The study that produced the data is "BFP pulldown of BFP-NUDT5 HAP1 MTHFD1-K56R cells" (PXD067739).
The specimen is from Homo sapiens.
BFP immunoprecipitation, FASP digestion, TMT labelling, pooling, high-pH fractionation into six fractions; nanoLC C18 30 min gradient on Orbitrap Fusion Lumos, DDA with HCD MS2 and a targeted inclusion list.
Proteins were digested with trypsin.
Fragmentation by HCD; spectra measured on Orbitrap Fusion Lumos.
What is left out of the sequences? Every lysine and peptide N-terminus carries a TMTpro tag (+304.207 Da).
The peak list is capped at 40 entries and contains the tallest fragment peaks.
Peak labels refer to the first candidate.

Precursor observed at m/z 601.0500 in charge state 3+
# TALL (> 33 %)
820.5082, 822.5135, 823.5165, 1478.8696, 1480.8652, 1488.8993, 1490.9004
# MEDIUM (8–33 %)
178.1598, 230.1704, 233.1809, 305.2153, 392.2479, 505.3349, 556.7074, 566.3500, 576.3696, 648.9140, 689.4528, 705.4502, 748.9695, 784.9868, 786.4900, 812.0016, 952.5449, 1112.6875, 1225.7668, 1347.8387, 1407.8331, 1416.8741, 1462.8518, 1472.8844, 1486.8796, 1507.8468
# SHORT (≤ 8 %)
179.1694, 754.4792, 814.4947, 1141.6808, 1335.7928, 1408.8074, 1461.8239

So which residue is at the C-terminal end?
D, aspartate.

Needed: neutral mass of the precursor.
Evaluating 3 × (m/z − 1.00728) gives 1800.128 Da.

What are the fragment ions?
566.35: y2 +KD
1112.69: y5 +GGK
1225.77: y6 +L
648.91: y7^2 +A
705.45: y8^2 +L
392.25: b1 +S
505.33: b2 +L
576.37: b3 +A
689.45: b4 +L
305.22: tag ion

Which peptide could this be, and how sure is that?
SLALGGKKD
ID confidence: near certain

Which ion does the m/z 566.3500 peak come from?
m/z 566.3500 = y2; the last 2 residues (KD), charge 1+.